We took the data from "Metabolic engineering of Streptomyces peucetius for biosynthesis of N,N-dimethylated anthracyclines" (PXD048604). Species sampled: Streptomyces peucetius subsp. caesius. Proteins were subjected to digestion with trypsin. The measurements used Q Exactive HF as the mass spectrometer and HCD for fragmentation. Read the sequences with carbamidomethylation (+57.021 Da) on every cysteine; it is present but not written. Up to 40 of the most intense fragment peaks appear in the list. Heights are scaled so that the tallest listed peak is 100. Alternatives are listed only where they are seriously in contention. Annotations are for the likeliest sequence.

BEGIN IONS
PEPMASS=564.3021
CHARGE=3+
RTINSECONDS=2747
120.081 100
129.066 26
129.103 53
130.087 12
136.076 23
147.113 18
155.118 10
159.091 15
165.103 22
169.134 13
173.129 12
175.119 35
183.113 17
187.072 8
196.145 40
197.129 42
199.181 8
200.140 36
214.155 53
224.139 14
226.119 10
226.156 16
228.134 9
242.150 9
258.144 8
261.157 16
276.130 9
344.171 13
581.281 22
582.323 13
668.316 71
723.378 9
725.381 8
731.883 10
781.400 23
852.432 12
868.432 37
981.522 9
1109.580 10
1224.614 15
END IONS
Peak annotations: {"175.12": "y1 +R", "581.28": "y4 +GYW", "668.32": "y5 +S", "781.40": "y6 +I", "868.43": "y7 +S", "981.52": "y8 +L", "1109.58": "y9 +Q", "1224.61": "y10 +D", "725.38": "y12(2+) +PK", "242.15": "b2 +QI", "582.32": "b5 +PKD", "344.17": "y2-NH3", "224.14": "b2-H2O", "214.16": "a2", "226.16": "int. PK", "258.14": "int. ISG", "136.08": "imm. Y", "159.09": "imm. W"}
Putative IDs:
- QIPKDQLSISGYWR: 99%
Elemental formula: C77H119N21O22
Share of listed intensity explained: 44%
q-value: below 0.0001
Residues whose order the peaks leave open: Q1-I2, P3-K4, G11-W13